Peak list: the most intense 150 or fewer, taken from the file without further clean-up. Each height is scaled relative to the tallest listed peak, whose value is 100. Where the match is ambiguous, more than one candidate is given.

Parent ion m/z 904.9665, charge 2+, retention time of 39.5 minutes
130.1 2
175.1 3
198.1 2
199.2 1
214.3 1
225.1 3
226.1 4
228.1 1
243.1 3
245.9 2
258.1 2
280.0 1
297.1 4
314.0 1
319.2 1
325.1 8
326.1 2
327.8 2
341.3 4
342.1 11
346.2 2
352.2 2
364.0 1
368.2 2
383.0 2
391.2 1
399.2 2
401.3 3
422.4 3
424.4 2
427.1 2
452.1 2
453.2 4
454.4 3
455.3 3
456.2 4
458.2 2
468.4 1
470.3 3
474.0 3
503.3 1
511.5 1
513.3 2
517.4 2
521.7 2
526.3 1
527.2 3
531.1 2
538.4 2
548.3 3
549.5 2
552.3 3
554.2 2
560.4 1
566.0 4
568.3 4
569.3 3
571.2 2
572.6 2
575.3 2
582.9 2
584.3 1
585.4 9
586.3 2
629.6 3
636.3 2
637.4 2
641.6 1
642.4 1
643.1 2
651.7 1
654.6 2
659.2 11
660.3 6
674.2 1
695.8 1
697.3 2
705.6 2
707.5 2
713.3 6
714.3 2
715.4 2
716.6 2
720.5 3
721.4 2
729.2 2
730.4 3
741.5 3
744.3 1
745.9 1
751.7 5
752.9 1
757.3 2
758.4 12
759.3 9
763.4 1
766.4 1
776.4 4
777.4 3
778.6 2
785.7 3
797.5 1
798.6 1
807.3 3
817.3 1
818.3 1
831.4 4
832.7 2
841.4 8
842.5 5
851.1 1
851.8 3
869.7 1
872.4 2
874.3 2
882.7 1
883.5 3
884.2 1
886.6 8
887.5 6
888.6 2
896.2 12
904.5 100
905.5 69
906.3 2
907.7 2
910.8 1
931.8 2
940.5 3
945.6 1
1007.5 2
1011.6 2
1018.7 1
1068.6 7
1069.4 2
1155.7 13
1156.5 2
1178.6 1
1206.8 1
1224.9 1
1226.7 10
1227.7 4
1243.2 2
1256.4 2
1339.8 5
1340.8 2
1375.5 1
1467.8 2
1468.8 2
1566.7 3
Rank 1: QNVQIASGAVGAQPSPER (almost certain, 99%)
Molecular formula: C75H125N25O27
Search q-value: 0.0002
Precursor neutral mass: 1807.918 Da
Order not fixed by the main ion series: Q1-N2, G11-A12, P14-S15, P16-E17
Peak annotations:
| m/z | ion |
|---|---|
| 1155.7 | y12 |
| 896.2 | parent-H2O²⁺ |
| 342.1 | b3 |
| 1226.7 | y13 |
| 585.4 | y5 |
| 841.4 | y8 |
| 325.1 | b3-NH3 |
| 1068.6 | y11 |
| 713.3 | y6 |
| 1339.8 | y14 |
| 842.5 | y8 M+1 |
| 453.2 | b4-NH3 |
| 1227.7 | y13 M+1 |
| 568.3 | y5-NH3 |
| 226.1 | b2-NH3 |
| 940.5 | y9 |
| 741.5 | b7 |
| 243.1 | b2 |
| 470.3 | b4 |
| 175.1 | y1 |
| 225.1 | b2-H2O |
| 401.3 | y3 |
| 1566.7 | y16 |
| 1467.8 | y15 |
| 586.3 | y5 M+1 |
| 1007.5 | b11-H2O |
| 636.3 | b6-H2O |
| 1156.5 | y12 M+1 |
| 1011.6 | y10 |
| 1340.8 | y14 M+1 |
| 714.3 | y6 M+1 |
| 1468.8 | y15 M+1 |
| 1069.4 | y11 M+1 |

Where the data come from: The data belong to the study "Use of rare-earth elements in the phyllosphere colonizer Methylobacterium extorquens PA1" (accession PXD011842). Taxonomy: Methylorubrum extorquens PA1. Recorded for this sample: strain: PA1; material: bacterial cells. Digestion of the proteins employed trypsin. These are HCD spectra acquired on Orbitrap Fusion. The fragment scans are low resolution (about ±0.5 m/z).